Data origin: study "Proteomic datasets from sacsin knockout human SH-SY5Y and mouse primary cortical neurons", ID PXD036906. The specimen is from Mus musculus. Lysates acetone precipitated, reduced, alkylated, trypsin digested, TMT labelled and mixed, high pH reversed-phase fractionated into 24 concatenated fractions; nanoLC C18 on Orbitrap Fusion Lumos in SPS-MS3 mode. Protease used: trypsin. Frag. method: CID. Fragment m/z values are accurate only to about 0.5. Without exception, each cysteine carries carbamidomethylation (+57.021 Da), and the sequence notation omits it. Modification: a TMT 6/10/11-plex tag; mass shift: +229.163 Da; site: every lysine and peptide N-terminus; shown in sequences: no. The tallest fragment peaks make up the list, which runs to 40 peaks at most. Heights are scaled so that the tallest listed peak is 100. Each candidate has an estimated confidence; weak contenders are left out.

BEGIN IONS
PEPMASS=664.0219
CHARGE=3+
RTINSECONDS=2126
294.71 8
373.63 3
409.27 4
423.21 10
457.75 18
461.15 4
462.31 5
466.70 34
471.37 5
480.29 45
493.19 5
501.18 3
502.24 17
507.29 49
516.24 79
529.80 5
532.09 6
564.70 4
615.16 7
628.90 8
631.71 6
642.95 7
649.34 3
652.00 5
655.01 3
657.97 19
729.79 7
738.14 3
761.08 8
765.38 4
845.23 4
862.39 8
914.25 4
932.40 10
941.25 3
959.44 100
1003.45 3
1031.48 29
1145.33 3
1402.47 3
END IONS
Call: RSDSAVSVPTTQANATR
P(correct): 0.99
Modified residues: only the fixed ones; Chemical formula: C78[13C]4H141N26[15N]O30; Monoisotopic mass: 1989.0442 Da; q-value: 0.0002; Protein: Adenomatous polyposis coli protein 2 (Apc2, Q9Z1K7); Location: 2080-2096; Taxon: Mus musculus; Order not fixed by the main ion series: R1-D3, S4-A5, V6-S7, T11-Q12, N14-R17
Peak assignments:
- 294.71: b3 2+
- 373.63: b5 2+
- 423.21: b6 2+ or y8-NH3 2+
- 457.75: b7-H2O 2+
- 461.15: y4
- 466.70: b7 2+
- 480.29: y9 2+
- 507.29: b8-H2O 2+
- 516.24: b8 2+
- 529.80: y10 2+
- 532.09: y5
- 615.16: b10 2+
- 649.34: y13-H2O 2+
- 729.79: b12 2+
- 765.38: b13 2+
- 862.39: y8
- 932.40: b7
- 959.44: y9
- 1031.48: b8